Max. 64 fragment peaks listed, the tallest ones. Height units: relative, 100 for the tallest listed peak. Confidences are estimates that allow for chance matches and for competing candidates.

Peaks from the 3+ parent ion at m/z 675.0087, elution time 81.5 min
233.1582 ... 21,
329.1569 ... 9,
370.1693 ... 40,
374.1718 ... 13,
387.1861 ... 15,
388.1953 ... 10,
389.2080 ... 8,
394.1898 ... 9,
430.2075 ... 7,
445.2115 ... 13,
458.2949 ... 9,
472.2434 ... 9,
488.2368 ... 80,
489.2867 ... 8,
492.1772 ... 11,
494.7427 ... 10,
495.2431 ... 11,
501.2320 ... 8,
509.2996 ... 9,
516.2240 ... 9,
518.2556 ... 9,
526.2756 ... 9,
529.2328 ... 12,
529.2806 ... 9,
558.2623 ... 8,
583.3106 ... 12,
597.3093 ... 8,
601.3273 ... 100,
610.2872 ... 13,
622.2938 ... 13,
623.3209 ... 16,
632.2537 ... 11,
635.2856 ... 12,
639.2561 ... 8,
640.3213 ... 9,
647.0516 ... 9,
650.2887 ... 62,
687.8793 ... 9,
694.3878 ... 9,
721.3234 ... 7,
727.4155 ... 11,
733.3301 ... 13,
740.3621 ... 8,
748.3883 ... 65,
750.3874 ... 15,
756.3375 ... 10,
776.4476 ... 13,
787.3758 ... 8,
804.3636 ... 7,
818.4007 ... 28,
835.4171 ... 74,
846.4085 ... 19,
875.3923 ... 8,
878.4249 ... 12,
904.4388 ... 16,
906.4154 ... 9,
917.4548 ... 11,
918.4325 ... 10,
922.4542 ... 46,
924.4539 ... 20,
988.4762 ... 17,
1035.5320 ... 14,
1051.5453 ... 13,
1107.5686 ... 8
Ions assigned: 387.1861 (y3 +PDR); 488.2368 (y4 +T); 601.3273 (y5 +L); 748.3883 (y6 +F); 835.4171 (y7 +S); 922.4542 (y8 +S); 1035.5320 (y9 +L); 389.2080 (b4); 650.2887 (b6 +TC(+57.02)); 846.4085 (b8 +PV); 917.4548 (b9 +A); 988.4762 (b10 +A); 370.1693 (y3-NH3); 583.3106 (y5-H2O); 818.4007 (y7-NH3); 904.4388 (y8-H2O); 472.2434 (b5-H2O); 233.1582 (a2); 622.2938 (a6)
Peptide: LFGATC(+57.02)PVAALSSFLTPDR (0.99)
Calculated mass: 2022.0244 Da
Mass error: -10.0 ppm
Share of listed intensity explained: 59%
Cleavages seen: 11 of 18
Measured neutral mass: 2022.004 Da
Residues whose order the peaks leave open: L1-A4, T5-C6, P7-V8, P17-R19

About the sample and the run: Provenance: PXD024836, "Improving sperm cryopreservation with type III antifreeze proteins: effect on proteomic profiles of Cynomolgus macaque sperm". Experimental condition: organism: Macaca fascicularis; material: sperm. Enzymatic digestion was performed using trypsin. Tandem mass spectra were obtained on timsTOF Pro.